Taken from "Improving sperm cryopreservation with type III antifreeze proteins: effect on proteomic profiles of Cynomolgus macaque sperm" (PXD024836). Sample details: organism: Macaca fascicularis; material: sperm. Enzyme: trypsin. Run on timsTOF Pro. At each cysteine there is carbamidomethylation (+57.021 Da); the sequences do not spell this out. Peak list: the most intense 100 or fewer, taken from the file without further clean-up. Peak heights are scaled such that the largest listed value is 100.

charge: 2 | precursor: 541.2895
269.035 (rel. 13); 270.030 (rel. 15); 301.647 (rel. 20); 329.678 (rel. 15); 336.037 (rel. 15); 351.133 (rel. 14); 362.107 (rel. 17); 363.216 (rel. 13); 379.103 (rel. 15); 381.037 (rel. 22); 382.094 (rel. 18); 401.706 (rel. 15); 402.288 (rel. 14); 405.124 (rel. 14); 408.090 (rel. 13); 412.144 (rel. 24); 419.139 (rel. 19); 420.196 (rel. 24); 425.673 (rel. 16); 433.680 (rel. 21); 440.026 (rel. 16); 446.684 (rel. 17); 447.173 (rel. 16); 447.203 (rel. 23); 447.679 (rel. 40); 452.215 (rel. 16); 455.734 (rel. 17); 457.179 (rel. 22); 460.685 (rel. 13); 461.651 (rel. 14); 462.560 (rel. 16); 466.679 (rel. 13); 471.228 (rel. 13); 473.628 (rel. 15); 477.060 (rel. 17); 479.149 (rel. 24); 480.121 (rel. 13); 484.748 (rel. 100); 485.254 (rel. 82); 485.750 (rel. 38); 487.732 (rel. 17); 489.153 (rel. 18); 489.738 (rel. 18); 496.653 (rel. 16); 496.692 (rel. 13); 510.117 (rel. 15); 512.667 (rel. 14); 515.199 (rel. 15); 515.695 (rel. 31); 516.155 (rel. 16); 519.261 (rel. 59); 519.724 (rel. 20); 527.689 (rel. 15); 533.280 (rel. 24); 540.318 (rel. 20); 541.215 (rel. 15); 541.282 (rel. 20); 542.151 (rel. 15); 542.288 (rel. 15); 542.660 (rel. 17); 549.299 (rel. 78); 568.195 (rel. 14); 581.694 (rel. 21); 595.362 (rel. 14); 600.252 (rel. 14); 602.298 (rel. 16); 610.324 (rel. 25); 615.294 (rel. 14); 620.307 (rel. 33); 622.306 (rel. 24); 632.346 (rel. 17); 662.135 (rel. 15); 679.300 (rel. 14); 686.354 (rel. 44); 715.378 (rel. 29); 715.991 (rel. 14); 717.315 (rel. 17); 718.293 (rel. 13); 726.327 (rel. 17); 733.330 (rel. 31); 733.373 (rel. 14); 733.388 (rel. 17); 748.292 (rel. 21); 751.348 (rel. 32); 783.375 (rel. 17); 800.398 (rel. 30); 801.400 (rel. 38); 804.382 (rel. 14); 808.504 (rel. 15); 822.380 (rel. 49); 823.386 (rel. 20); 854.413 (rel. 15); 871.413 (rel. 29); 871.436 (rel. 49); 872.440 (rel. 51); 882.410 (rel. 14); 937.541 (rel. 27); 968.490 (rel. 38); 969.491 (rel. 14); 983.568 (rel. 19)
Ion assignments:
ion	m/z
y5	549.299
y6	686.354
y7	800.398
y8	871.436
y9	968.490
y9²⁺	484.748
b5	533.280
b6	632.346
b7	733.388
y7-NH3	783.375
y8-NH3	854.413
b7-H2O	715.378
int PANH	420.196
int PANHV	519.261
int PANHVT	620.307
y9²⁺ 13C	485.254
y8 13C	872.440
y9 13C	969.491
Proposed peptide: LPANHVTMAK [confident]
PTMs: none
Elemental formula: C47H80N14O13S
Precursor mass error: -9.7 ppm
Cleavages seen: 7 of 9
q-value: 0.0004
Neutral mass: 1080.564 Da
Specificity: one end was not made by the enzyme
Residues the ladder does not order: M8-K10